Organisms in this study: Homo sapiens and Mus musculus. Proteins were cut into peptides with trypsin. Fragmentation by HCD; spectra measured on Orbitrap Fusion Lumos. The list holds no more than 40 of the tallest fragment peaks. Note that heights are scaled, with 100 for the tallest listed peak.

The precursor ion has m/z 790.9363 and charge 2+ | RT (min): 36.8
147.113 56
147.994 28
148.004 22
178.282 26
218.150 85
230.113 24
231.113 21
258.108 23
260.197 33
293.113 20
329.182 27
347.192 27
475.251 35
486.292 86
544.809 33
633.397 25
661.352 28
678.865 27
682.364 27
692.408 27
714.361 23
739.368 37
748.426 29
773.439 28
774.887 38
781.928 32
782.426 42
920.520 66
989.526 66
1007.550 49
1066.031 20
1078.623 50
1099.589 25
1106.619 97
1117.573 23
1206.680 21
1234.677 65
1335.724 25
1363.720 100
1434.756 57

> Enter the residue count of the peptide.
Residues: 14.

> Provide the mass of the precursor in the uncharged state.
1579.858 Da = 2 × (m/z − 1.00728).

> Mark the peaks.
y1 147.113
y2 218.150
QE-CO internal 230.113
QE internal 258.108
y3-H2O 329.182
y3 347.192
y4 475.251
b10-H2O²⁺ 544.809
y6 661.352
b12²⁺ 682.364
b6 692.408
parent-H2O²⁺ 781.928
parent-NH3²⁺ 782.426
b8 920.520
b9 1007.550
a10 1078.623
y10 1099.589
b10 1106.619
a11 1206.680
b11 1234.677
a12 1335.724
b12 1363.720
b13 1434.756

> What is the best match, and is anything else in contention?
(-17.03)-QIRTPLVESVQEAK
Probability: 0.99

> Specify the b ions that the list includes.
b6, b8, b9, b10, b11, b12 and b13.

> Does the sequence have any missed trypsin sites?
n = 1; after R3.